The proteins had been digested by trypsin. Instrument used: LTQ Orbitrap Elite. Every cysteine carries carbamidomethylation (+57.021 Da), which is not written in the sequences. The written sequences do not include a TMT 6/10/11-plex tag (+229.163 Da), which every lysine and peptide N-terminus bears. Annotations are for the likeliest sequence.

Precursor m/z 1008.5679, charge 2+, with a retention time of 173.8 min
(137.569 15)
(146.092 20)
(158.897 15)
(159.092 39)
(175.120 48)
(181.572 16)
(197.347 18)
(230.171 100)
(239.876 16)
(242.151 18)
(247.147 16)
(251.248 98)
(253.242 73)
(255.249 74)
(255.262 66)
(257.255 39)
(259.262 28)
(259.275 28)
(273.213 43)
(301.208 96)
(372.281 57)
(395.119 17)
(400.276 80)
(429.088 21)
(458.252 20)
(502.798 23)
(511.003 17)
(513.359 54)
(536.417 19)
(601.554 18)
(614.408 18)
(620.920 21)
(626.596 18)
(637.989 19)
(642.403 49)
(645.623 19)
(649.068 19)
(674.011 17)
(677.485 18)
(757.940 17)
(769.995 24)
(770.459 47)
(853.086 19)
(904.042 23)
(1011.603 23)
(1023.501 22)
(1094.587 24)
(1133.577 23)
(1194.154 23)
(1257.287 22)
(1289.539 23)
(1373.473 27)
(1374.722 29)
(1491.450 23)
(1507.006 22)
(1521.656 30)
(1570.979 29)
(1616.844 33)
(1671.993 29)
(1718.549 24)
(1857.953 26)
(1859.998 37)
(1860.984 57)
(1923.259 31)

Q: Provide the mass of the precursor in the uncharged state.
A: Result 2015.121 Da; calc: (m/z − 1.00728) × 2.

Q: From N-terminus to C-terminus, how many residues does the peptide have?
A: 15 amino acid residues.

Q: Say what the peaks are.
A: 175.120 = y1, 1133.577 = y9, 1374.722 = y11, 1616.844 = y13, 301.208 = b1, 400.276 = b2, 513.359 = b3, 642.403 = b4, 770.459 = b5, 1011.603 = b7, 273.213 = a1, 372.281 = a2, 614.408 = a4, 159.092 = immonium W, 230.171 = tag ion

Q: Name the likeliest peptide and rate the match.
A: AVLEQLQWFAGQQIR (99%)

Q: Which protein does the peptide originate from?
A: Xanthine dehydrogenase/oxidase (A0A3Q2CXN6), residues 347 to 361.

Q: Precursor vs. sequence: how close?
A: Theoretical m/z 1008.5650; mass error +2.8 ppm.